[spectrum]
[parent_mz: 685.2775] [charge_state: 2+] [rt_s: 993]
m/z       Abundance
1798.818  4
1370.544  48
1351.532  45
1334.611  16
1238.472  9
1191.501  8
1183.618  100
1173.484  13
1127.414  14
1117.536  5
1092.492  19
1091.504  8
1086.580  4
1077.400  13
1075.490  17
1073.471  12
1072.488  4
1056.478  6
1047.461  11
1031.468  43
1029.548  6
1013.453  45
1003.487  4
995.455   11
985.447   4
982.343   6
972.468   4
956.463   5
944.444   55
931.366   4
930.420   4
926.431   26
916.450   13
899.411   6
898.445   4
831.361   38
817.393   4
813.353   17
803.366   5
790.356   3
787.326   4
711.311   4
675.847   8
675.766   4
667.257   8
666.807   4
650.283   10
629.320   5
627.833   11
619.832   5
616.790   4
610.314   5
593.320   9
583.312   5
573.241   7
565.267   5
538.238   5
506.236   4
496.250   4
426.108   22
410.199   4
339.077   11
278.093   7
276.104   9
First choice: ELSGHSGYLSC(+57.02)C(+57.02)
Probability correct: 0.90
Calculated monoisotopic mass: 1368.5438 Da; Precursor mass error: -2.5 ppm; Share of listed intensity explained: 39%; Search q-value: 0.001; Peptide ends: one end was not made by the enzyme
Fragment assignments: b_9 (944.444), b_10-H2O (1013.453), b_10 (1031.468), b_8 (831.361), b_9-H2O (926.431), y_3 (426.108), b_8-H2O (813.353), y_10 (1127.414), a_9 (916.450), b_11-H2O (1173.484), y_2 (339.077), b_7-H2O (650.283), b_11 (1191.501), a_8 (803.366), b_5-H2O (506.236)

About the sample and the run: Species of origin: Periconia digitata. The digestion used trypsin. Mass spectrometer: timsTOF Pro.